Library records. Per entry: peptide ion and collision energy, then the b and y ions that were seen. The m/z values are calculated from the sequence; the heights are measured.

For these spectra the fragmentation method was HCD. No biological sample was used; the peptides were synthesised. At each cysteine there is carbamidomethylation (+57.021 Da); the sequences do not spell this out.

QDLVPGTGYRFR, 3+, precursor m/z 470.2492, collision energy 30
- 175.119:40 <y1>
- 244.093:34 <b2>
- 321.180:3 <y4^2>
- 322.187:5 <y2>
- 357.177:29 <b3>
- 400.214:10 <y6^2>
- 428.725:41 <y7^2>
- 456.245:12 <b4>
- 477.251:999 <y8^2>
- 526.785:113 <y9^2>
- 583.327:98 <y10^2>
- 640.841:50 <y11^2>
- 856.442:3 <y7>
- 953.495:11 <y8>

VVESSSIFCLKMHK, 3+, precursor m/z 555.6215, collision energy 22
- 147.113:15 <y1>
- 199.144:214 <b2>
- 328.187:25 <b3>
- 415.212:12 <y3>
- 415.219:12 <b4>
- 482.249:17 <y7^2>
- 538.791:5 <y8^2>
- 543.307:4 <y4>
- 582.307:21 <y9^2>
- 625.823:45 <y10^2>
- 625.826:45 <b11^2>
- 669.339:158 <y11^2>
- 733.860:999 <y12^2>
- 783.394:172 <y13^2>
- 963.490:18 <y7>

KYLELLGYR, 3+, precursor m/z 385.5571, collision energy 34
- 169.595:8 <y2^2>
- 175.119:423 <y1>
- 198.106:9 <y3^2>
- 254.648:26 <y4^2>
- 292.166:34 <b2>
- 338.182:85 <y2>
- 395.204:999 <y3>
- 405.250:86 <b3>
- 508.288:306 <y4>
- 534.292:124 <b4>
- 621.372:33 <y5>
- 647.376:123 <b5>

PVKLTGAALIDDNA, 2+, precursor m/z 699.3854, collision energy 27
- 197.128:207 <b2>
- 204.098:392 <y2>
- 319.125:161 <y3>
- 325.223:189 <b3>
- 369.729:96 <b8^2>
- 426.271:511 <b9^2>
- 434.152:282 <y4>
- 438.307:164 <b4>
- 482.813:176 <b10^2>
- 539.355:205 <b5>
- 540.327:340 <b11^2>
- 547.236:233 <y5>
- 596.377:76 <b6>
- 597.840:565 <b12^2>
- 654.862:353 <b13^2>
- 660.320:148 <y6>
- 667.414:348 <b7>
- 731.357:82 <y7>
- 738.451:501 <b8>
- 802.394:26 <y8>
- 851.535:999 <b9>
- 859.416:49 <y9>
- 960.463:34 <y10>
- 964.619:640 <b10>
- 1079.646:191 <b11>
- 1194.673:218 <b12>
- 1201.642:96 <y12>

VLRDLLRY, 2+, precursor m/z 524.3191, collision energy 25
- 182.081:790 <y1>
- 213.160:137 <b2>
- 338.182:96 <y2>
- 369.261:130 <b3>
- 433.782:999 <b7^2>
- 474.785:95 <y7^2>
- 484.288:559 <b4>
- 564.350:598 <y4>
- 679.377:290 <y5>
- 710.456:174 <b6>

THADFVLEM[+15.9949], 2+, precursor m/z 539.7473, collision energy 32
- 166.053:999 <y1>
- 239.114:232 <b2>
- 295.096:210 <y2>
- 310.151:120 <b3>
- 336.161:6 <b6^2>
- 392.703:2 <b7^2>
- 408.180:101 <y3>
- 425.178:188 <b4>
- 457.224:18 <b8^2>
- 507.248:6 <y4>
- 572.246:386 <b5>
- 654.317:31 <y5>
- 671.315:604 <b6>
- 784.399:203 <b7>
- 913.441:80 <b8>

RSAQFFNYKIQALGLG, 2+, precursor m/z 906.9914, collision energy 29
- 189.123:50 <y2>
- 246.145:56 <y3>
- 315.178:73 <b3>
- 359.229:82 <y4>
- 443.236:250 <b4>
- 558.325:157 <y6>
- 590.305:356 <b5>
- 628.333:292 <b10^2>
- 692.362:427 <b11^2>
- 727.881:481 <b12^2>
- 737.373:365 <b6>
- 784.423:597 <b13^2>
- 799.504:74 <y8>
- 812.933:402 <b14^2>
- 851.416:465 <b7>
- 869.475:579 <b15^2>
- 1014.479:999 <b8>
- 1142.574:553 <b9>
- 1255.658:437 <b10>
- 1383.717:229 <b11>